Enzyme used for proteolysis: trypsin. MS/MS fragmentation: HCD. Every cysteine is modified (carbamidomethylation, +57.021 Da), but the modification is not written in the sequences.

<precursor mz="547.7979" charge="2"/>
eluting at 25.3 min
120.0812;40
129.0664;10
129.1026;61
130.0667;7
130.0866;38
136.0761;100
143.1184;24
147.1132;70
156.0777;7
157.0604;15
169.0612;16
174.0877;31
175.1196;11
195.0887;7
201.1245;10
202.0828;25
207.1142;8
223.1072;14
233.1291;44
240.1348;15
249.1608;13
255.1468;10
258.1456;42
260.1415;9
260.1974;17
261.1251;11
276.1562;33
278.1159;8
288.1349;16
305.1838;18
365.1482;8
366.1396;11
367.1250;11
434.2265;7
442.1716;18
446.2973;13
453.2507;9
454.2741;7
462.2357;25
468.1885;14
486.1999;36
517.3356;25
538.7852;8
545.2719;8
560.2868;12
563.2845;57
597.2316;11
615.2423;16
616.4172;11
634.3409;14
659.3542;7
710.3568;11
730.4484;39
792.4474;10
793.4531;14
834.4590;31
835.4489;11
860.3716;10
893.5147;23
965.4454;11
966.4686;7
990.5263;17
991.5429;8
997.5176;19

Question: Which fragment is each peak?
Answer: y(1)-H2O = 129.10, y(1)-NH3 = 130.09, imm Y = 136.08, y(1) = 147.11, a(2) = 174.09, b(2) = 202.08, internal-VAS-H2O = 240.13, internal-VAS = 258.15, y(2) = 260.20, b(3) = 365.15, y(4) = 446.30, y(5) = 517.34, y(7) = 730.45, y(8) = 893.51

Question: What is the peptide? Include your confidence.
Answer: NSYNVASVIK
Conf.: 99%